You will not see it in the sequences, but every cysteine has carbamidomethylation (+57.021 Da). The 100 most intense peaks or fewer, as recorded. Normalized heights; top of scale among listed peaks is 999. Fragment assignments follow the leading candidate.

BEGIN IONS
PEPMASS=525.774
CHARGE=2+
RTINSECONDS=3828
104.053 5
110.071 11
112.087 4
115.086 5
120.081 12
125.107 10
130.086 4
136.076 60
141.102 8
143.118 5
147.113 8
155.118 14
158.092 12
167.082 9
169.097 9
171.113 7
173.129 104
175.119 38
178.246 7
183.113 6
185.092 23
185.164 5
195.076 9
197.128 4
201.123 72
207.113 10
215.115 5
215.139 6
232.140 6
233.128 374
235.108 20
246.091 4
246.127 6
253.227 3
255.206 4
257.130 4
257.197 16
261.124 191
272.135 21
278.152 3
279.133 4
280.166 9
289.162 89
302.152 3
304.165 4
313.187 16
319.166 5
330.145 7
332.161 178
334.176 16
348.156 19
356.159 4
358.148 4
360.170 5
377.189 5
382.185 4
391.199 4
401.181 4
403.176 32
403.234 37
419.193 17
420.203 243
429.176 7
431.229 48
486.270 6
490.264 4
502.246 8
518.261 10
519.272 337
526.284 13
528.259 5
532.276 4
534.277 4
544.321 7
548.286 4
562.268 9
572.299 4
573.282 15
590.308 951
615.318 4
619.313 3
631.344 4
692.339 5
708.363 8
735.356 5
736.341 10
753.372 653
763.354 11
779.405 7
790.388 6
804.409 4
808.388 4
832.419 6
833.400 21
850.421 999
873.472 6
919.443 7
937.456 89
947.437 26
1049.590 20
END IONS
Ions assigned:
imm M: 104.053
imm R-NH3: 112.087
imm Y: 136.076
int AV-CO: 143.118
y1-NH3: 158.092
int SP-H2O: 167.082
int AV: 171.113
a2: 173.129
y1: 175.119
b2-H2O: 183.113
int SP: 185.092
b2: 201.123
int YA-CO: 207.113
y2-NH3: 215.115
y2: 232.140
int PY-CO: 233.128
int YA: 235.108
int MGG: 246.091
int PY: 261.124
y3-NH3: 272.135
b3-H2O: 280.166
y3: 289.162
int AVM: 302.152
int SPY-H2O: 330.145
int PYA: 332.161
int YAV: 334.176
int SPY: 348.156
y7++: 377.189
y4-NH3: 403.176
int SPYA: 419.193
y4: 420.203
int PYAV: 431.229
y5-NH3: 502.246
y5: 519.272
b5: 532.276
int PYAVM: 562.268
y6-NH3: 573.282
y6: 590.308
b6: 631.344
y7-NH3: 736.341
y7: 753.372
y8-NH3: 833.400
y8: 850.421
y9-H2O: 919.443
y9: 937.456
Ranking: {"LSPYAVMGGR": "99%"}
Modified residues: none; Chemical formula: C46H75N13O13S; Share of listed intensity explained: 92%; Cleavages seen: 9 of 9; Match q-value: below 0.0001; Protein match: Major facilitator superfamily (MFS) profile domain-containing protein (g.13611, A0A1B6EXG4); Neutral mass: 1049.533 Da; Order not fixed by the main ion series: none

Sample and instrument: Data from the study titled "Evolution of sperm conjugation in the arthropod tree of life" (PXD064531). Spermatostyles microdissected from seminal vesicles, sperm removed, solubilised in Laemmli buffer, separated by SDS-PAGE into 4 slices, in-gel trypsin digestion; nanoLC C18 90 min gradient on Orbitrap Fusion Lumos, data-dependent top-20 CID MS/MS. Sample conditions: organism: Cuerna striata; material: spermatostyles (pooled from several males); extract: SDS-PAGE gel slice, in-gel tryptic digest; fraction: gel slice 2. The sample was digested using trypsin. Measurements were performed with Orbitrap Fusion Lumos as the instrument.